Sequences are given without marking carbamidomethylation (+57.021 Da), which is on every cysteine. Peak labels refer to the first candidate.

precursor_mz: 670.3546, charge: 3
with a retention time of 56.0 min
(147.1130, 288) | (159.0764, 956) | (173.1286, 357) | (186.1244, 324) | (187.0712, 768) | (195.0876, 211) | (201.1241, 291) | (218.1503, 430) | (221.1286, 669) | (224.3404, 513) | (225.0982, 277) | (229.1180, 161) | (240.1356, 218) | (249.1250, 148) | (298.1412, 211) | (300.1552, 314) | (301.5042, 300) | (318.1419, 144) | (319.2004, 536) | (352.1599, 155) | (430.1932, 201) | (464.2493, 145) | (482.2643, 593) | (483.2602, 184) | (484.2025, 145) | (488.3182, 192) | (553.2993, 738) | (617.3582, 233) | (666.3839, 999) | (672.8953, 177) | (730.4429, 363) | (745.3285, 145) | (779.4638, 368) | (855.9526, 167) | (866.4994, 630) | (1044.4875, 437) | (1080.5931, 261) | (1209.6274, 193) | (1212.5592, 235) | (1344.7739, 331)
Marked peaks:
147.1130: y1
218.1503: y2
319.2004: y3
482.2643: y4
553.2993: y5
666.3839: y6
779.4638: y7
866.4994: y8
1080.5931: y10
1209.6274: y11
187.0712: b2
300.1552: b3
1044.4875: b10
201.1241: y2-NH3
464.2493: y4-H2O
484.2025: b5-H2O
159.0764: a2
186.1244: int. GK
229.1180: int. LD
430.1932: int. GKED
Call: DALDSIGKEDVSILAYTAK
Probability correct: 0.99
Other contenders: none
PTMs: none
Calculated monoisotopic mass: 2008.0365 Da
Error: +2.7 ppm
Bonds covered: 13 of 18
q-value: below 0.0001
Neutral mass: 2008.042 Da

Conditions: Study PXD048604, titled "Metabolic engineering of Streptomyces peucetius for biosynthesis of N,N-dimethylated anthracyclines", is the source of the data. Biological source: Streptomyces peucetius subsp. caesius. Cleavage enzyme: trypsin. Mass spectrometer Q Exactive HF, fragmentation HCD.